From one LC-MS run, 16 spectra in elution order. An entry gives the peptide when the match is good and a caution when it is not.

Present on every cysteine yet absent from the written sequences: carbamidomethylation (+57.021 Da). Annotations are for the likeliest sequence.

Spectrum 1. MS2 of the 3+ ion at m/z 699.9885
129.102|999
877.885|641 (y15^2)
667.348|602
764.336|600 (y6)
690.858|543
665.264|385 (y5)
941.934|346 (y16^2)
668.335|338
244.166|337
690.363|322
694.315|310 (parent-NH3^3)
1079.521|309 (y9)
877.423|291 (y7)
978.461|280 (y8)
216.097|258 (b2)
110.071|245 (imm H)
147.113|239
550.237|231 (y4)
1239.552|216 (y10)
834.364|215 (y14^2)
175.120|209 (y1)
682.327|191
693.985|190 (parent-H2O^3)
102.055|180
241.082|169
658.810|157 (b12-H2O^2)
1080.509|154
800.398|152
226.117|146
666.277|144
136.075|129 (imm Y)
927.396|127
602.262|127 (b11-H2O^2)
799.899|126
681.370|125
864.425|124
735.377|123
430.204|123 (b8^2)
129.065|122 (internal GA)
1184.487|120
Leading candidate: TNKSGAYHCTTIVDCNTR, probability 0.99
Matched intensity: 51%

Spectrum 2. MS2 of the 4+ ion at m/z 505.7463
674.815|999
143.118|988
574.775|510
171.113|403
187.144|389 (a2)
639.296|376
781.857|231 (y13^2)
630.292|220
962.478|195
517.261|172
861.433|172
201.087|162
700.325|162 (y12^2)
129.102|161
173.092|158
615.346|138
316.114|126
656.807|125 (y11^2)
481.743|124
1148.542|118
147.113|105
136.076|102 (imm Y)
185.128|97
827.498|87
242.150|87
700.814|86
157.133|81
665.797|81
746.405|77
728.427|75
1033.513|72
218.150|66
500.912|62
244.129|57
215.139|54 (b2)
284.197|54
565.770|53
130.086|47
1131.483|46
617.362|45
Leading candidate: TISGVYSSESKNDSDFKR, probability 0.60

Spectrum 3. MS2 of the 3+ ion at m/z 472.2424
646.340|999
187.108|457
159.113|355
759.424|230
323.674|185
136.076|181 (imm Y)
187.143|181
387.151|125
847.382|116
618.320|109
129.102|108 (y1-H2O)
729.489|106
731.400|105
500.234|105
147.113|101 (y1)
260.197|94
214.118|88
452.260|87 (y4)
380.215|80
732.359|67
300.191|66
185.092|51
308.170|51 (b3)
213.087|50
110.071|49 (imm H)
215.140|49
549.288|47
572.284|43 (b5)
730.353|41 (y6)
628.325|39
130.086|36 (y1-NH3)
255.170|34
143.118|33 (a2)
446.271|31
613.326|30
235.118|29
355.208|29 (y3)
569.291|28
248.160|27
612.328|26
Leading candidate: GLHYTIDYPHAK, probability 0.90
Matched intensity: 16%

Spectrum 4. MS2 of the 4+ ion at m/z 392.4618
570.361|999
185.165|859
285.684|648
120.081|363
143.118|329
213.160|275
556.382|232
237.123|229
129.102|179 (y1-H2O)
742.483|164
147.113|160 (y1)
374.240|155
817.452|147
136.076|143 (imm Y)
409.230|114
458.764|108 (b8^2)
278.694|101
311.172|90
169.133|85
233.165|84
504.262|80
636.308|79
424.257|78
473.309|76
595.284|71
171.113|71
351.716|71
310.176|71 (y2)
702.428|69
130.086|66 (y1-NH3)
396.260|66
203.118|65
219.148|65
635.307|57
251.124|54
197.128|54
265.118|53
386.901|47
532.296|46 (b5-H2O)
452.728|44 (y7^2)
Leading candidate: AEHLVLPRPEDYK, probability 0.90
Matched intensity: 12%

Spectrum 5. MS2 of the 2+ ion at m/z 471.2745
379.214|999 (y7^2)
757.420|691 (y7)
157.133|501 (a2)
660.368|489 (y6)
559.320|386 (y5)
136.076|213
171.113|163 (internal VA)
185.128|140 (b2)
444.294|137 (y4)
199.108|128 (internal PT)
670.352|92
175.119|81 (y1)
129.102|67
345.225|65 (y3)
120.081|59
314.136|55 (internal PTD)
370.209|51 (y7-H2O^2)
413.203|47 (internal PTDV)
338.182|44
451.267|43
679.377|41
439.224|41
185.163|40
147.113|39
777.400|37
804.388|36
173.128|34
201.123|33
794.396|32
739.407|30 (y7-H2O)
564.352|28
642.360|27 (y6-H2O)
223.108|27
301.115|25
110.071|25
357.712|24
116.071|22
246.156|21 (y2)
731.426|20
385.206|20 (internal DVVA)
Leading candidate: ALPTDVVAR, probability 0.99
Matched intensity: 80%

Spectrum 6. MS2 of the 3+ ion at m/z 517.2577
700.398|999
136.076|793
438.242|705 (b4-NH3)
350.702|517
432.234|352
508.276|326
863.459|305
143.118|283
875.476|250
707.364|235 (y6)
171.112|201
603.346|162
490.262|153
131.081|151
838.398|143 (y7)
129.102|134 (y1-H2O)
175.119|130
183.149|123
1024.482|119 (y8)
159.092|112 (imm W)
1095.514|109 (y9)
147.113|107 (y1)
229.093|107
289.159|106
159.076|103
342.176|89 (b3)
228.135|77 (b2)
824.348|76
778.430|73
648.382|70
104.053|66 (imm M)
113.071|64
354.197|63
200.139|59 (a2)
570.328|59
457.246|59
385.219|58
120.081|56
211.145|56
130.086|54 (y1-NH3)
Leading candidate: INNLAWMSDETKK, probability 0.90
Matched intensity: 26%

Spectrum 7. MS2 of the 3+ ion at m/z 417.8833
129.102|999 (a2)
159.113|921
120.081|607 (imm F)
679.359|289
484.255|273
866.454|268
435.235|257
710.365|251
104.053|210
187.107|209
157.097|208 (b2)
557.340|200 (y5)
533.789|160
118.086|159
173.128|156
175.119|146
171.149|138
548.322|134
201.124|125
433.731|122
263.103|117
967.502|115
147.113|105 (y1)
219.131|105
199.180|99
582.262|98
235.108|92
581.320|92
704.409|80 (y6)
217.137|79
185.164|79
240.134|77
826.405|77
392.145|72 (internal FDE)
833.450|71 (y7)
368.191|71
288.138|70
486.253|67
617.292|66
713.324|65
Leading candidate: GVFDEFPNAKK, probability 0.99
Matched intensity: 31%
Probably mixed in: SVVTGVEMFRK, 3+, precursor 418.23. Ions: b2 187.107, y4 581.320, y5 710.365, y7 866.454, y8 967.502

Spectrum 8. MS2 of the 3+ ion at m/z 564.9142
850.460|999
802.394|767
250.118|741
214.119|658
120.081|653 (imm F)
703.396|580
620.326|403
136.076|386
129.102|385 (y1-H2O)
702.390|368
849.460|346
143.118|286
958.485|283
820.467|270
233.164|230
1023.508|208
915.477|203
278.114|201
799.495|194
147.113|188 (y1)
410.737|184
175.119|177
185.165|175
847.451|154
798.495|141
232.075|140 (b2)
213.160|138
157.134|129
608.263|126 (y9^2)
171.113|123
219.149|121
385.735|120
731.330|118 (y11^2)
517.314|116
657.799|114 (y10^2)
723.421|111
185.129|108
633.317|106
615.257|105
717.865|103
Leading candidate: ACFVDENLHNCWK, probability 0.90
Matched intensity: 16%

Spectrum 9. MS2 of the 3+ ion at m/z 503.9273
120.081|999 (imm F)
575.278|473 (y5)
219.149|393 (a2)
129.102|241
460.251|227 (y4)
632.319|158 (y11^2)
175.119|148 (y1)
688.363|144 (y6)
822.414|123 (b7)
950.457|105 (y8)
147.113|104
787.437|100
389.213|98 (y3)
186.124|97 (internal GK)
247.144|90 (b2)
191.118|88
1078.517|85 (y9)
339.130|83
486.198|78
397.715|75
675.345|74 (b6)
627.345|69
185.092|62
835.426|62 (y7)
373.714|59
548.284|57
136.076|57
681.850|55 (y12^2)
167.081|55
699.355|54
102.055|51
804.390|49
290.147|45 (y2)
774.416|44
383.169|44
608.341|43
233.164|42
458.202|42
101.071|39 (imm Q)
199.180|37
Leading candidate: FVGKQDFLDAVDR, probability 0.99
Matched intensity: 69%

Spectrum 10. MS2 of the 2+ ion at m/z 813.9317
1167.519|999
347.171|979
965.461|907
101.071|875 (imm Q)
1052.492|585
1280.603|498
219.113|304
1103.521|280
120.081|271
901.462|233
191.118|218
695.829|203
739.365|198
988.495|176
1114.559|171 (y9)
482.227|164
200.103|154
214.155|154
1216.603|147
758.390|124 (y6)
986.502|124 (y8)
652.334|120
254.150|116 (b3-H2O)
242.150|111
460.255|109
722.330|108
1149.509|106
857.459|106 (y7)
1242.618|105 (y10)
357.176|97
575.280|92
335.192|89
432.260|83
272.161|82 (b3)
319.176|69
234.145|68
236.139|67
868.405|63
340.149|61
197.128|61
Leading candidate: ISALQQEVNNLQNR, probability 0.90
Matched intensity: 18%
Probably mixed in: FAQIDSPESGIM[Oxidation]TSK, 2+, precursor 813.89. Ions: b2 219.113, y2 234.145, y3 335.192, b3 347.171, b4 460.255, y4 482.227, b5 575.280, y6 652.334, y7 739.365, y8 868.405, y9 965.461, y10 1052.492, y11 1167.519, y12 1280.603

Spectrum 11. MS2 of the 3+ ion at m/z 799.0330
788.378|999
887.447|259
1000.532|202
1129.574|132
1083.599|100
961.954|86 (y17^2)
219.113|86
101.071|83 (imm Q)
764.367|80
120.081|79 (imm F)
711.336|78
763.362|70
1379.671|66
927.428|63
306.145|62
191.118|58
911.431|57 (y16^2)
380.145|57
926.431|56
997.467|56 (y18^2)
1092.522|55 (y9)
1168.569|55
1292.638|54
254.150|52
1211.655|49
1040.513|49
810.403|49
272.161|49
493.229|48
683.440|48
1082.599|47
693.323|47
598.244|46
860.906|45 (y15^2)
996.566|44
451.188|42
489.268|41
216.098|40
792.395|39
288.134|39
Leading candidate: ADNTATTDNASQIFGHDVFTNR, probability 0.60
Probably mixed in: FASYELVPSDVQDK, 2+, precursor 799.39. Ions: b2 219.113, b3 306.145, y4 489.268, b6 711.336, y7 788.378, b7 810.403, y8 887.447, y9 1000.532, y10 1129.574, y11 1292.638, y12 1379.671

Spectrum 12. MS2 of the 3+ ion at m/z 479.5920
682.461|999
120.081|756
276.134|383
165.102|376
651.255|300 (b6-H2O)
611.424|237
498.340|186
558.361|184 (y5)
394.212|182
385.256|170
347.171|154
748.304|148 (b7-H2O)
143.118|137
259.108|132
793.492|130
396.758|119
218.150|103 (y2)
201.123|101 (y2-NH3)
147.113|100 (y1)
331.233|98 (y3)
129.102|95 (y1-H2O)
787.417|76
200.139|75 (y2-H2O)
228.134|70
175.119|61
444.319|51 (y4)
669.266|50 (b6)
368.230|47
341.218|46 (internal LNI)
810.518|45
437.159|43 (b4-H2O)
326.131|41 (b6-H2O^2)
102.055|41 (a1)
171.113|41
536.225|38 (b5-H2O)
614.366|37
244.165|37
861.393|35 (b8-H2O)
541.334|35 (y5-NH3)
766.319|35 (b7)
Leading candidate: EGMHVDPLNILAK, probability 0.99
Matched intensity: 27%
Probably mixed in: FQAILPLR, 2+, precursor 479.30. Ions: y1 175.119, b2 276.134, b3 347.171, y3 385.256, y4 498.340, y5 611.424, y6 682.461, y7 810.518

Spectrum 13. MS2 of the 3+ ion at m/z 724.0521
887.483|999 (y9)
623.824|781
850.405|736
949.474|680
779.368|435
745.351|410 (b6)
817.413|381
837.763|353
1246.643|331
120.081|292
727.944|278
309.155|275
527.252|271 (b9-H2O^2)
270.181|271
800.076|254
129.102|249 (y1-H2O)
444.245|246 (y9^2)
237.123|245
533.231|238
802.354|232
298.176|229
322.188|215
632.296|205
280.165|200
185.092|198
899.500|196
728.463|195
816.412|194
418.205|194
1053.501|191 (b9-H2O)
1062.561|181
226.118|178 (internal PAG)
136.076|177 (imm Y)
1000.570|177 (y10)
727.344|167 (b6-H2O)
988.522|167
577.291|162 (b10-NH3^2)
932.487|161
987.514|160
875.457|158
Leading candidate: HYTLETPQTVIPAGSVLSEK, probability 0.60

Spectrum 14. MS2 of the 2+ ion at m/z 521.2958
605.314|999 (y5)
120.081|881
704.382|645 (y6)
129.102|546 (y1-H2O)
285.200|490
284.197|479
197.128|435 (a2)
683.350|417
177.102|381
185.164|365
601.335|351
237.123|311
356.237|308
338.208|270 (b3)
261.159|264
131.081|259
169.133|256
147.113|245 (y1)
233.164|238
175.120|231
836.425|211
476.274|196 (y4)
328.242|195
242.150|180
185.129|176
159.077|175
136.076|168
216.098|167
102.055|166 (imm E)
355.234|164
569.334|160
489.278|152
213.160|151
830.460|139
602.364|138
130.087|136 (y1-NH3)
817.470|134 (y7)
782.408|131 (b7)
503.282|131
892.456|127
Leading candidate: [Gln->pyro-Glu]-QILVEESLK, probability 0.99
Matched intensity: 34%

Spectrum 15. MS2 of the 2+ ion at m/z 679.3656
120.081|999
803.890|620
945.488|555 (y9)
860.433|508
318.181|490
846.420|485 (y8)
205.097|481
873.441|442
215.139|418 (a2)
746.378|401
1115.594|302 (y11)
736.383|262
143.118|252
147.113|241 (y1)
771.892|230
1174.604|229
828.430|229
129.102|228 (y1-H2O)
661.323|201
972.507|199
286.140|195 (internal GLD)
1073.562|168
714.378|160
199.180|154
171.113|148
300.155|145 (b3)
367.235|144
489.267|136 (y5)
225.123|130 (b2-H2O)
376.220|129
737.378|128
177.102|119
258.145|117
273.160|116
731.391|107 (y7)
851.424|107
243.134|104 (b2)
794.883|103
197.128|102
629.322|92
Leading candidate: ELGLVDELGGLDK, probability 0.90; else ELGLVDELGGIDK, probability 0.10
The I/L forms fit the peaks equally well.
Matched intensity: 29%
Probably mixed in: FGILDGLM[Oxidation]TTVHSTTATQK, 3+, precursor 679.68. Ions: b2 205.097, b3 318.181, y3 376.220, y7 736.383, y8 873.441, y9 972.507, y10 1073.562, y11 1174.604

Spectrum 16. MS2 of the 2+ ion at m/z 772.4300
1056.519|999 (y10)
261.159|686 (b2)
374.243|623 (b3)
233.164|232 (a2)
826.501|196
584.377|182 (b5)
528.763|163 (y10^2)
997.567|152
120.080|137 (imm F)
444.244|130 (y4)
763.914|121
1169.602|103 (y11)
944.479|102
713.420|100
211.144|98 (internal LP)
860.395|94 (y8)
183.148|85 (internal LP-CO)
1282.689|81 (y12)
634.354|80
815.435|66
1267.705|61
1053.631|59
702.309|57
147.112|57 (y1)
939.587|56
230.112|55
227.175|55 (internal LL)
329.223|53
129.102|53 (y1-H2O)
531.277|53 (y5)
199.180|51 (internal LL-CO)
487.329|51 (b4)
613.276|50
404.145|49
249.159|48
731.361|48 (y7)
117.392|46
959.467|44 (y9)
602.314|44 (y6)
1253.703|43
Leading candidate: FLLLPVEEASPEAK picked at isotope +1, probability 0.90
Matched intensity: 74%

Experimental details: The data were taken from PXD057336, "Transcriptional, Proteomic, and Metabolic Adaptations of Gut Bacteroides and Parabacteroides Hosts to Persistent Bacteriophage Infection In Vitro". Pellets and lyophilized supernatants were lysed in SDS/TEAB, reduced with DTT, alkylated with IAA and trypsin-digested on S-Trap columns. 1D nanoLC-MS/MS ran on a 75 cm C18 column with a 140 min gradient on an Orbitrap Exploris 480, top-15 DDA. Peptides were produced with trypsin as the protease. Which instrument and fragmentation? Orbitrap Exploris 480 and HCD.